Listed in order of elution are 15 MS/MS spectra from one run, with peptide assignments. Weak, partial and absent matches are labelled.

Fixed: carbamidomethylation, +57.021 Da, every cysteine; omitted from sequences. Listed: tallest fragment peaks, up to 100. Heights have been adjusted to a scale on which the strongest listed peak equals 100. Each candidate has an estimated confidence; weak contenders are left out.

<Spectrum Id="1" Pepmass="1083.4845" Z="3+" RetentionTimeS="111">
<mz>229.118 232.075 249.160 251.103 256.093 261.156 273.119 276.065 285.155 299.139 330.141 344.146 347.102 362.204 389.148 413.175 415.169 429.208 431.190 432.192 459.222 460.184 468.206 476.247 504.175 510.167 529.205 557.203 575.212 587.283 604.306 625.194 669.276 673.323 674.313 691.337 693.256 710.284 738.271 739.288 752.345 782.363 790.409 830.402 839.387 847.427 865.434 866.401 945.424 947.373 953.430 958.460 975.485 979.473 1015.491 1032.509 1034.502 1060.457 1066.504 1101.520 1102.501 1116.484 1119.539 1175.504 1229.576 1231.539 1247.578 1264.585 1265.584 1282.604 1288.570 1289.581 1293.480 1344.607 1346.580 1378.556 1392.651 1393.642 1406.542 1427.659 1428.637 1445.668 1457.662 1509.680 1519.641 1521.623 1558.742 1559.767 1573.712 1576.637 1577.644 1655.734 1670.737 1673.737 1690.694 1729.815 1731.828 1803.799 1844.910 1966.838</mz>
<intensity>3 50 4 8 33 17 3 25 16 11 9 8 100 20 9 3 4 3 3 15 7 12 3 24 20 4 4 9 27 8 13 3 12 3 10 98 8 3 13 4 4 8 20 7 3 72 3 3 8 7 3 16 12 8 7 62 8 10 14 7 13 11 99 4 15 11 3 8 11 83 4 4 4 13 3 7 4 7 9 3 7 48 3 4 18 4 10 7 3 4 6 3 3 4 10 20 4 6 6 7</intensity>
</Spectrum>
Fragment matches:
- internal DL, 229.118
- b2, 232.075
- internal YS, 251.103
- y2, 261.156
- internal SGQ, 273.119
- internal CD, 276.065
- internal LGN, 285.155
- internal SQN, 330.141
- internal DLD, 344.146
- b3, 347.102
- y3, 362.204
- internal CDL, 389.148
- internal VSQN, 429.208
- internal SQNT, 431.190
- a4, 432.192
- y4-17, 459.222
- b4, 460.184
- internal GCHL, 468.206
- y4, 476.247
- internal CDLD, 504.175
- b5-18, 557.203
- b5, 575.212
- y5-17, 587.283
- y5, 604.306
- y6-18, 673.323
- y6-17, 674.313
- y6, 691.337
- a6, 710.284
- b6, 738.271
- y7, 790.409
- y8-17, 830.402
- y8, 847.427
- y9-17, 958.460
- y9, 975.485
- y10, 1032.509
- y11-18, 1101.520
- y11, 1119.539
- y23-17(2+), 1247.578
- y12-18, 1264.585
- y12-17, 1265.584
- y12, 1282.604
- a12, 1378.556
- b12, 1406.542
- y13-18, 1427.659
- y13-17, 1428.637
- y13, 1445.668
- b13, 1519.641
- y14, 1558.742
- y14 isotope, 1559.767
- b15, 1690.694
- y16, 1729.815
- b17, 1966.838
Likeliest peptide: ACDLDYSNGCHLLGNLYYSGQGVSQNTNK, 99%
Error: +0.6 ppm
Share of listed intensity explained: 77%
Bond coverage: 20 of 28
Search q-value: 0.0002

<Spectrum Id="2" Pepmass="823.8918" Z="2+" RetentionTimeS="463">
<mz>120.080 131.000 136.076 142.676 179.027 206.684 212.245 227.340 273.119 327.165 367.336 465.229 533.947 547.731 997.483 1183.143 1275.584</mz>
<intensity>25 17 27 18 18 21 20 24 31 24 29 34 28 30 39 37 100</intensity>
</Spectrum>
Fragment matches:
- immonium F, 120.080
- b4, 273.119
- y9, 997.483
- y11, 1275.584
Likeliest peptide: GSAGVMFSIDTETGFK, 60%; else another sequence or form, 40%

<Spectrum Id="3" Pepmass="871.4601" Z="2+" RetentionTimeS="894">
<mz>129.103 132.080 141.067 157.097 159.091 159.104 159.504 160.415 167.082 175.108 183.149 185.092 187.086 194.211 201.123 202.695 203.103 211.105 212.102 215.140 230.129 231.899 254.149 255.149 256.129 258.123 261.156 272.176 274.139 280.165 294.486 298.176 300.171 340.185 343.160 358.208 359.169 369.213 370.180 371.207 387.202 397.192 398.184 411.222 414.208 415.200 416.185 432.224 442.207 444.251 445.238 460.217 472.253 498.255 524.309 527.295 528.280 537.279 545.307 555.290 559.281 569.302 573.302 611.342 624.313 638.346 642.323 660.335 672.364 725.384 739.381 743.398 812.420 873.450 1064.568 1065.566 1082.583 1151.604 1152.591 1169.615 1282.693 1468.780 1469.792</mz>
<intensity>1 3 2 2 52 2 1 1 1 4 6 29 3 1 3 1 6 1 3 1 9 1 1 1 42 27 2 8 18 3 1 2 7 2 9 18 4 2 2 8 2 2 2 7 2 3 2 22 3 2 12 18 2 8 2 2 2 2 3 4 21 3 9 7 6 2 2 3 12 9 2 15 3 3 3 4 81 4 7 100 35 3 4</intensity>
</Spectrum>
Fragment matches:
- y1-18, 129.103
- immonium W, 159.091
- a2, 175.108
- b2-18, 185.092
- internal LS, 201.123
- b2, 203.103
- internal PN, 212.102
- internal AW-28, 230.129
- b3-18, 256.129
- internal AW, 258.123
- y2, 261.156
- internal WL-28, 272.176
- b3, 274.139
- internal LSP-18, 280.165
- internal LSP, 298.176
- internal WL, 300.171
- internal PIE, 340.185
- y3, 358.208
- internal TAW, 359.169
- internal AWL, 371.207
- internal WLS, 387.202
- internal PIEA, 411.222
- a4, 432.224
- b4-18, 442.207
- y4, 445.238
- b4, 460.217
- internal TAWL, 472.253
- internal PIEAI, 524.309
- a5, 545.307
- b5-18, 555.290
- y5, 559.281
- b5, 573.302
- internal PIEAIN, 638.346
- b6-18, 642.323
- b6, 660.335
- y6, 672.364
- b7-18, 739.381
- y7, 743.398
- y15-17(2+), 812.420
- y10-18, 1064.568
- y10-17, 1065.566
- y10, 1082.583
- y11-18, 1151.604
- y11-17, 1152.591
- y11, 1169.615
- y12, 1282.693
- y13, 1468.780
- y13 isotope, 1469.792
Likeliest peptide: TTAWLSPIEAINSPNK, 99%
Error: +0.6 ppm
Share of listed intensity explained: 86%
Bond coverage: 11 of 15
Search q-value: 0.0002

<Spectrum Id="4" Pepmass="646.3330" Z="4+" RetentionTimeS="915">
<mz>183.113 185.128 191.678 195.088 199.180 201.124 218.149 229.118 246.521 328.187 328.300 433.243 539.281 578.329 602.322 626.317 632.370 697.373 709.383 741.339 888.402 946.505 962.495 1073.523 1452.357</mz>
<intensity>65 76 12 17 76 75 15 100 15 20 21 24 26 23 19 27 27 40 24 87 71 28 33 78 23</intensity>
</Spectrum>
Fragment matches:
- b2, 185.128
- y2-17, 201.124
- y2, 218.149
- y4, 433.243
- y6, 709.383
- y9, 1073.523
Likeliest peptide: ALLEGHFLLSSGFHSNYYLQSAK, 60%; else another sequence or form, 40%

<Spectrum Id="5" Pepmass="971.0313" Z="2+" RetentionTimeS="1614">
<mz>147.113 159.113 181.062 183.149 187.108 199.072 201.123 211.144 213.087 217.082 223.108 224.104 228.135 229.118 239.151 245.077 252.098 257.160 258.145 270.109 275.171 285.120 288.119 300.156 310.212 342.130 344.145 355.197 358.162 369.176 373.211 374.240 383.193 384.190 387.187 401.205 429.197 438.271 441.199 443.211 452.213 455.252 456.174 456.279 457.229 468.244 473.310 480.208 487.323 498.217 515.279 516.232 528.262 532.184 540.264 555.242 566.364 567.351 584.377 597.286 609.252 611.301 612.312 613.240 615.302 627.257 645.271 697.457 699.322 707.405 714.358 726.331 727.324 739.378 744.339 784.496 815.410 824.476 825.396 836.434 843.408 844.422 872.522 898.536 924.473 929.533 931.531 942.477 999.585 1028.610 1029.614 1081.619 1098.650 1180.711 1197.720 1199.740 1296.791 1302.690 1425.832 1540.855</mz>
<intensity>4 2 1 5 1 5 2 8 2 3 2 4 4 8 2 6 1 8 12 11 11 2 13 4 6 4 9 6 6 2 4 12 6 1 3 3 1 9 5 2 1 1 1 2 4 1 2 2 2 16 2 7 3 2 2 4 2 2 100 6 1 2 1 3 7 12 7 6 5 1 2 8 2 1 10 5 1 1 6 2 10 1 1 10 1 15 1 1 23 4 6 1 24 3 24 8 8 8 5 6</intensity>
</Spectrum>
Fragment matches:
- y1, 147.113
- internal IP-28, 183.149
- b2-18, 199.072
- internal VT, 201.123
- internal IP, 211.144
- b2, 217.082
- internal VQ, 228.135
- internal LD, 229.118
- internal DE, 245.077
- y2-18, 257.160
- y2-17, 258.145
- b3-18, 270.109
- y2, 275.171
- b3, 288.119
- internal ALD, 300.156
- internal PLV, 310.212
- internal DEV, 344.145
- internal LDE, 358.162
- a4, 373.211
- y3, 374.240
- b4-18, 383.193
- b4-18 isotope, 384.190
- internal SALD, 387.187
- b4, 401.205
- internal ALDE, 429.197
- internal PLVQ, 438.271
- internal DEVV, 443.211
- internal LDEV, 457.229
- y4, 487.323
- b5-18, 498.217
- b5, 516.232
- y5-17, 567.351
- y5, 584.377
- b6-18, 627.257
- b6, 645.271
- y6, 697.457
- b7-18, 726.331
- b7-18 isotope, 727.324
- b7, 744.339
- y7, 784.496
- a8, 815.410
- b8-18, 825.396
- b8, 843.408
- b8 isotope, 844.422
- y8, 898.536
- b9-18, 924.473
- b9, 942.477
- y9, 999.585
- y10-17, 1081.619
- y10, 1098.650
- y11, 1197.720
- y12, 1296.791
- y13, 1425.832
- y14, 1540.855
Likeliest peptide: ESALDEVVVTNSIPLVQK, 99%
Error: +0.7 ppm
Share of listed intensity explained: 77%
Bond coverage: 16 of 17
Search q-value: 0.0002
Protein match: Ribose-phosphate pyrophosphokinase (prs, P56184)
Residues: 270-287
Protein's organism: Helicobacter pylori

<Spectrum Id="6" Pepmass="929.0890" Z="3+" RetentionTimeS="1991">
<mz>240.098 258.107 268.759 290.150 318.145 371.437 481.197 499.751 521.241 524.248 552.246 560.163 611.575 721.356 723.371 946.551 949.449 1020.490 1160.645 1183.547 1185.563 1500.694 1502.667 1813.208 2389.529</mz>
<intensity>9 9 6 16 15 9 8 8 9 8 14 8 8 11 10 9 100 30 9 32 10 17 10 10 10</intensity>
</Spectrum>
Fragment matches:
- b3-18, 258.107
- internal PGY, 318.145
- y4, 521.241
- internal PGYYA, 552.246
- y6, 721.356
- y8, 949.449
- y9, 1020.490
- y10, 1183.547
- y13, 1500.694
Likeliest peptide: STSITCSLNGYTPGYYAPMSIENMK, 90%
Error: +0.2 ppm
Share of listed intensity explained: 61%
Bond coverage: 6 of 24
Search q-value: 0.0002
Protein match: BabA (babA, A0A0N9EFZ5)
Residues: 150-174
Protein's organism: Helicobacter pylori

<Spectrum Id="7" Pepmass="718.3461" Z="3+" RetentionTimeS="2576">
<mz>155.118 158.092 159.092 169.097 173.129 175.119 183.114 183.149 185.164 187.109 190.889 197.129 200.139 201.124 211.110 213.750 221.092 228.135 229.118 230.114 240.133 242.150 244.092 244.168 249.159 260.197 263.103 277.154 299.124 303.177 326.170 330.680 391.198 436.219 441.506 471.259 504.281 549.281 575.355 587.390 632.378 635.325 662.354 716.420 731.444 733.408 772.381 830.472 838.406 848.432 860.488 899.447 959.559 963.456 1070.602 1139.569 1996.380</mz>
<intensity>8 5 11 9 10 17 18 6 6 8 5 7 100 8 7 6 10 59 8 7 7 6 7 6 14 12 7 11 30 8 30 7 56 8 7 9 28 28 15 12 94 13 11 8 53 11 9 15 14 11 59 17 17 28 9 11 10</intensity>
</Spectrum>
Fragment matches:
- y1-17, 158.092
- y1, 175.119
- a2, 200.139
- b2-17, 211.110
- b2, 228.135
- y4, 549.281
- y6, 733.408
- b7, 772.381
- y7, 848.432
- y8-64, 899.447
- y8, 963.456
Likeliest peptide: INNESTLSMSIDDAINLM(ox)R, 90%
Error: +1.1 ppm
Share of listed intensity explained: 29%
Bond coverage: 7 of 18
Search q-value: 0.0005

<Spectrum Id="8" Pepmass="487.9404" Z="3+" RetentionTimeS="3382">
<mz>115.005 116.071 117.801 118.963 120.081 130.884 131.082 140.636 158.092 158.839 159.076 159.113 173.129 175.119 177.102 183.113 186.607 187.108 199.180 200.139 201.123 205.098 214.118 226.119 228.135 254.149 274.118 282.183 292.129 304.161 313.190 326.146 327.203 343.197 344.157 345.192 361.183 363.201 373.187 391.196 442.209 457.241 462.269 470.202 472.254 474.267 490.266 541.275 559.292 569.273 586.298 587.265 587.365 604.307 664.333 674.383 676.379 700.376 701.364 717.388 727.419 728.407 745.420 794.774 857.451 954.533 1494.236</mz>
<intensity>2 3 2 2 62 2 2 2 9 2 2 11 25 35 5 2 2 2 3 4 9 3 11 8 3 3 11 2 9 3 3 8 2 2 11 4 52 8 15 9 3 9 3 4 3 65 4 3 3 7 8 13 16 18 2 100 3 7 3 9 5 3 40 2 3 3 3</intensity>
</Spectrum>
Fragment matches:
- immonium F, 120.081
- internal AS-28, 131.082
- y1-17, 158.092
- internal AS, 159.076
- internal SV-28, 159.113
- internal SI-28, 173.129
- y1, 175.119
- a2, 177.102
- internal SI-18, 183.113
- internal SV, 187.108
- internal NI-28, 200.139
- internal SI, 201.123
- b2, 205.098
- internal VN, 214.118
- internal NI, 228.135
- b3-18, 274.118
- b3, 292.129
- y2, 304.161
- internal VVN, 313.190
- internal VNI, 327.203
- internal GSVV, 343.197
- y3-17, 344.157
- y3, 361.183
- a4, 363.201
- b4-18, 373.187
- b4, 391.196
- y4-17, 457.241
- a5, 462.269
- b5-18, 472.254
- y4, 474.267
- b5, 490.266
- b6-18, 586.298
- b6, 604.307
- y6, 674.383
- b7, 717.388
- y7, 745.420
- b9-18, 857.451
- y9-18, 954.533
Likeliest peptide: FGSVVNIASIIGER, 99%
Error: +0.4 ppm
Share of listed intensity explained: 82%
Bond coverage: 11 of 13
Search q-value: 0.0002

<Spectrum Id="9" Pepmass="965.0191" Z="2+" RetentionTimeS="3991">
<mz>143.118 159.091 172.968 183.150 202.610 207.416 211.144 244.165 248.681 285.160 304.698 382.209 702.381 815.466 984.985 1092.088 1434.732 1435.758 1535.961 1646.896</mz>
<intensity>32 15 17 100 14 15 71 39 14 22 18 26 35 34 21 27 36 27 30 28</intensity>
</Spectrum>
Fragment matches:
- a2, 143.118
- b3, 285.160
- b4, 382.209
- y6, 702.381
- y7, 815.466
- y12, 1434.732
- y12 isotope, 1435.758
Likeliest peptide: GLNPIFETELLNAQEIK, 90%
Error: -1.0 ppm
Share of listed intensity explained: 34%
Bond coverage: 5 of 16
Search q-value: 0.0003
Protein match: site-specific DNA-methyltransferase (adenine-specific) (F7218_02165, A0A7K1NZ49)
Residues: 453-469
Protein's organism: Helicobacter pylori

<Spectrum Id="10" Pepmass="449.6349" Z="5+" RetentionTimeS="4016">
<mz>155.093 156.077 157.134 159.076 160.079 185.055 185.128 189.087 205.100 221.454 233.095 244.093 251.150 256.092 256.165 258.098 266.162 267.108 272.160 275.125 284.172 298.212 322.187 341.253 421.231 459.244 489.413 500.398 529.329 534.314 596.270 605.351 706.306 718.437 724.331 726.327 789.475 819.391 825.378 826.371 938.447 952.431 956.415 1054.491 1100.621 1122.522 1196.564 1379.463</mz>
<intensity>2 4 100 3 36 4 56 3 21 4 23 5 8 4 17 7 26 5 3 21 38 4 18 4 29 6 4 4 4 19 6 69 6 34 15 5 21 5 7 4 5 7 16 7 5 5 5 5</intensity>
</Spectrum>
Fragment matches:
- a2, 205.100
- b2, 233.095
- internal ALA, 256.165
- y2-18, 266.162
- internal SAL, 272.160
- y2, 284.172
- internal LAL, 298.212
- internal ALH, 322.187
- y3, 421.231
- internal ALHH, 459.244
- y4, 534.314
- y5, 605.351
- y6, 718.437
- b6, 726.327
- y7, 789.475
- b8, 956.415
Likeliest peptide: MTDQLHETLDSALALALHHK, 45%; else MTDQLHETLDSAIALALHHK, 45%
Leucine and isoleucine cannot be told apart here.

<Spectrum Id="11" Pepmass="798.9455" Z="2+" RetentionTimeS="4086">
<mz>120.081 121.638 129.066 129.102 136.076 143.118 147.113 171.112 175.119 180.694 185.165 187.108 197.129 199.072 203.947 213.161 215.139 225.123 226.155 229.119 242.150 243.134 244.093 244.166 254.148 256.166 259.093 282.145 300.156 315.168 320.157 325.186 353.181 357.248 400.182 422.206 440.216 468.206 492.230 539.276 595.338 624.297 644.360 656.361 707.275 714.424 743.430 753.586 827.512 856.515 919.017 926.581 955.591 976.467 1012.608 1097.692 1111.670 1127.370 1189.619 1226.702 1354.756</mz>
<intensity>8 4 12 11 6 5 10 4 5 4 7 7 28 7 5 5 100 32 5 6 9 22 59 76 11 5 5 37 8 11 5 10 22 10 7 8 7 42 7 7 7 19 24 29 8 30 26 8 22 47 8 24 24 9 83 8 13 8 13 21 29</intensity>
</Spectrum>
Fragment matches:
- internal GA, 129.066
- y1-18, 129.102
- internal IG-28, 143.118
- y1, 147.113
- internal IG, 171.112
- internal VI-28, 185.165
- internal VS, 187.108
- internal VI, 213.161
- a2, 215.139
- b2-18, 225.123
- y2-18, 226.155
- internal IGA, 242.150
- b2, 243.134
- internal GAD, 244.093
- y2, 244.166
- internal VGV, 256.166
- b3-18, 282.145
- b3, 300.156
- b4-18, 353.181
- y3, 357.248
- b5-18, 468.206
- b7-18, 624.297
- y6, 644.360
- y7, 743.430
- y8, 856.515
- y9, 955.591
- y10, 1012.608
- y11, 1111.670
- y12, 1226.702
- y14, 1354.756
Likeliest peptide: EIGADVGVIVSEALPK, 99%
Error: -0.4 ppm
Share of listed intensity explained: 71%
Bond coverage: 12 of 15
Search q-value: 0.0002

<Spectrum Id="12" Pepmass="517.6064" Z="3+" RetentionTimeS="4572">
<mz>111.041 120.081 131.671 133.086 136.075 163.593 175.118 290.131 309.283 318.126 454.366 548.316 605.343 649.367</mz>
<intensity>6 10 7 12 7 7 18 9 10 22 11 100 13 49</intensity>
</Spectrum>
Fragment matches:
- immonium Y, 136.075
- y1, 175.118
- a2, 290.131
- b2, 318.126
- y4, 548.316
- y5, 649.367
Likeliest peptide: MWITQEITPYLR, 90%
Error: +0.7 ppm
Share of listed intensity explained: 73%
Bond coverage: 4 of 11
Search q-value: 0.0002
Protein match: Polyamine aminopropyltransferase (speE, O25503)
Residues: 1-12
Protein's organism: Helicobacter pylori

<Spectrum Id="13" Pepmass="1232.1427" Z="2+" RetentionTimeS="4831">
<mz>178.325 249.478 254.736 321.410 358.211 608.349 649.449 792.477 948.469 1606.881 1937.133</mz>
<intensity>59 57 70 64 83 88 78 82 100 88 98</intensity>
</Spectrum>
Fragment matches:
- b3, 358.211
- y5, 608.349
- y7, 792.477
Likeliest peptide: IPFEEQNLSEEEILALLHNPK, 60%; else another sequence or form, 40%

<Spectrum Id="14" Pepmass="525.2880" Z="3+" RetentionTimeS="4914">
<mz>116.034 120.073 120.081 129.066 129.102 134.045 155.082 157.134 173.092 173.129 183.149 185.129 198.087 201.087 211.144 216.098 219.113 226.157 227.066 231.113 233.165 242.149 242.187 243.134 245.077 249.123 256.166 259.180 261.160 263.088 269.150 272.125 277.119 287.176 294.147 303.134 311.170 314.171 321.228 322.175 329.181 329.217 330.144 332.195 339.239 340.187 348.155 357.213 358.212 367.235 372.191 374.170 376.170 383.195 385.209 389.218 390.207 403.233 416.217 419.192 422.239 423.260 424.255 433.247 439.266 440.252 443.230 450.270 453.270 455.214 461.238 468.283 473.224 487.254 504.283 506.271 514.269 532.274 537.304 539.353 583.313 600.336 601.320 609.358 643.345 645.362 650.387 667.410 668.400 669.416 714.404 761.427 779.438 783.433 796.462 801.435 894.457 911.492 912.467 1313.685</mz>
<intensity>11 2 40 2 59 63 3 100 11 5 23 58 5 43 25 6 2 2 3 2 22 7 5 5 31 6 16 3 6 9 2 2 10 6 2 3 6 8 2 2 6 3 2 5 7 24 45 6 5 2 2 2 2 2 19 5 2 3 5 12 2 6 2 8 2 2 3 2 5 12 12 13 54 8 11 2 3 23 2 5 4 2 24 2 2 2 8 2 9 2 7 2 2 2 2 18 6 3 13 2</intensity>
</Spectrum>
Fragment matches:
- y1-18, 116.034
- immonium F, 120.081
- y1, 134.045
- a2, 157.134
- internal AE-28, 173.092
- internal PL-28, 183.149
- b2, 185.129
- internal QS-18, 198.087
- internal AE, 201.087
- internal PL, 211.144
- internal QS, 216.098
- internal KP, 226.157
- internal FI-28, 233.165
- internal IQ, 242.149
- internal LK, 242.187
- internal LE, 243.134
- y2-18, 245.077
- internal EF-28, 249.123
- b3, 256.166
- internal FI, 261.160
- y2, 263.088
- internal EF, 277.119
- internal IQS-18, 311.170
- internal LAE, 314.171
- internal PLE-18, 322.175
- internal IQS, 329.181
- internal SLK, 329.217
- internal AEF-18, 330.144
- internal LKP, 339.239
- internal PLE, 340.187
- internal AEF, 348.155
- a4, 357.213
- internal EFI-18, 372.191
- y3, 376.170
- b4, 385.209
- internal FIQ, 389.218
- internal EFI, 390.207
- y4-18, 455.214
- internal LAEF, 461.238
- internal KPLE, 468.283
- y4, 473.224
- a5, 504.283
- b5-18, 514.269
- b5, 532.274
- y5-18, 583.313
- y5, 601.320
- b6, 645.362
- y6, 714.404
- y7, 801.435
- y8-18, 911.492
- y8-17, 912.467
Likeliest peptide: ALAEFIQSLKPLED, 99%
Error: +1.4 ppm
Share of listed intensity explained: 79%
Bond coverage: 12 of 13
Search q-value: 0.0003

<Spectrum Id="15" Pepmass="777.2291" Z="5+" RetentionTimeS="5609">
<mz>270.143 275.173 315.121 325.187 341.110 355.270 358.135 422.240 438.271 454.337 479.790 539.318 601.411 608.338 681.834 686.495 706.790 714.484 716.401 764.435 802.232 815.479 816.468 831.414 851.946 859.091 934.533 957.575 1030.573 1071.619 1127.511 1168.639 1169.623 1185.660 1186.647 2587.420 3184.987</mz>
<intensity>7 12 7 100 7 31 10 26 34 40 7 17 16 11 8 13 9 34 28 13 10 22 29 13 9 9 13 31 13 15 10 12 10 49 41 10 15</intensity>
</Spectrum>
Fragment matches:
- y2, 275.173
- internal PVQ, 325.187
- b3, 355.270
- internal NEN, 358.135
- y3, 422.240
- internal PVQL, 438.271
- b4, 454.337
- internal PVQLT, 539.318
- b5, 601.411
- a6, 686.495
- b6, 714.484
- y6, 764.435
- y8, 934.533
- b8, 957.575
- b9, 1071.619
- b10-17, 1168.639
- b10-17 isotope, 1169.623
- b10, 1185.660
- b10 isotope, 1186.647
Likeliest peptide: KLIVFLNENNVPVQLTSISAPEHKFEGLTQIFQK, 90%
Error: +0.0 ppm
Share of listed intensity explained: 70%
Bond coverage: 11 of 33
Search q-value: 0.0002
Protein match: Bacterial non-heme ferritin (ftnA, P52093)
Residues: 56-89
Protein's organism: Helicobacter pylori

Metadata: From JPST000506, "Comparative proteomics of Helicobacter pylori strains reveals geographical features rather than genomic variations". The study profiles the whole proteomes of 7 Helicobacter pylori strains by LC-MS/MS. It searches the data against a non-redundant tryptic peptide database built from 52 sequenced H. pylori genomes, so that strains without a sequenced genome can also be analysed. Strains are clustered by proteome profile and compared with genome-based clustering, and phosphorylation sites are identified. Conditions of this sample: organism: Helicobacter pylori. The proteins had been digested by trypsin.